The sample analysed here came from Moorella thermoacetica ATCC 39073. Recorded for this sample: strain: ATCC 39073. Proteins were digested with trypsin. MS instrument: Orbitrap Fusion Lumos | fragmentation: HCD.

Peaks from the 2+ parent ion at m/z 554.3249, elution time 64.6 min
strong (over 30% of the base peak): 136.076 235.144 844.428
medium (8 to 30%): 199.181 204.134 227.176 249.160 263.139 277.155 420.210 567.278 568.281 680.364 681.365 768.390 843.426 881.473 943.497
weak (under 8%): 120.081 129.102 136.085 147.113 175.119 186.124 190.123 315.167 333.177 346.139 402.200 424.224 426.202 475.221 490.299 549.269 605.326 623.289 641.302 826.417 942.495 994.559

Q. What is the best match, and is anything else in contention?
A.
1. ILIYDTTLR	0.99

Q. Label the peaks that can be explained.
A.
175.119,y1 +R
490.299,y4 +TTL
605.326,y5 +D
768.390,y6 +Y
881.473,y7 +I
994.559,y8 +L
227.176,b2 +IL
199.181,a2
136.076,Imm-Y
Probable co-eluting peptide: YVYLFSEGK [z=2] - y1 147.113, y2 204.134, b2 263.139, y3 333.177, y4 420.210, b3 426.202, y5 567.278, y6 680.364, y7 843.426, y8 942.495